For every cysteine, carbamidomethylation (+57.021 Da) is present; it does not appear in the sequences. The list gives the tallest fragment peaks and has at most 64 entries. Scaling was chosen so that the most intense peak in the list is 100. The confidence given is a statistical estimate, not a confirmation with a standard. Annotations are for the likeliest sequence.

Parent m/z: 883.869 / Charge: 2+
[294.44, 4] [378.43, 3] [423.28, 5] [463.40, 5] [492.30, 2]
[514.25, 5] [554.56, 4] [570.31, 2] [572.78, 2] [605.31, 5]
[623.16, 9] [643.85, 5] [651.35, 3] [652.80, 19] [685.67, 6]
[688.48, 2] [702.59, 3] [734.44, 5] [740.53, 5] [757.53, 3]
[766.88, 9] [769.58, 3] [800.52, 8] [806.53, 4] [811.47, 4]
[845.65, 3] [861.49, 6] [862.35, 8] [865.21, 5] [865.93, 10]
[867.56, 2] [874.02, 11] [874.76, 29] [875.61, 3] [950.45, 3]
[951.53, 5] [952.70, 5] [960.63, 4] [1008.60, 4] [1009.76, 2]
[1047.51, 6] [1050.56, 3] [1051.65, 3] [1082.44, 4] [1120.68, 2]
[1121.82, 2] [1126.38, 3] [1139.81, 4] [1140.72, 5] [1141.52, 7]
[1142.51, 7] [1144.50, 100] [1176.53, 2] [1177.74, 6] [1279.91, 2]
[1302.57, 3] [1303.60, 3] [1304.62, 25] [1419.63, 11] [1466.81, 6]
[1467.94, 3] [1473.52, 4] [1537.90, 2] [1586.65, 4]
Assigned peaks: 294.44 y2+, 423.28 y3+, 463.40 b4+, 554.56 y4+, 572.78 y9++, 605.31 b5-H2O+, 623.16 b5+, 652.80 y10++, 766.88 y12++, 800.52 y6+, 874.76 prec-H2O++, 960.63 y7+, 1047.51 y8+, 1082.44 b9+, 1144.50 y9+, 1304.62 y10+, 1419.63 y11+, 1473.52 b12+, 1586.65 b13+
Ranking:
* FSLDCPSCDMMELR[Label:13C(6)], probability 0.99
Modified residues: a heavy SILAC label on R14
Cleavages seen: 12 of 13
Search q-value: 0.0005
Source protein: Cell division cycle and apoptosis regulator protein 1 (Ccar1, Q8CH18)
Location: 366-379
Protein's organism: Mus musculus
Observed mass: 1765.723 Da

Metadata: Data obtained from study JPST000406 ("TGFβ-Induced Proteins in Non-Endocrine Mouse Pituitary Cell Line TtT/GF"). The material is from Mus musculus. Conditions of this sample: strain: TtT/GF; material: cultured cells; silac mix: vehicle (light) and TGFβ (heavy); fraction: fraction 2. Proteins were proteolysed with trypsin. Spectra were acquired on LTQ Orbitrap. Fragment tolerance: 0.5 m/z.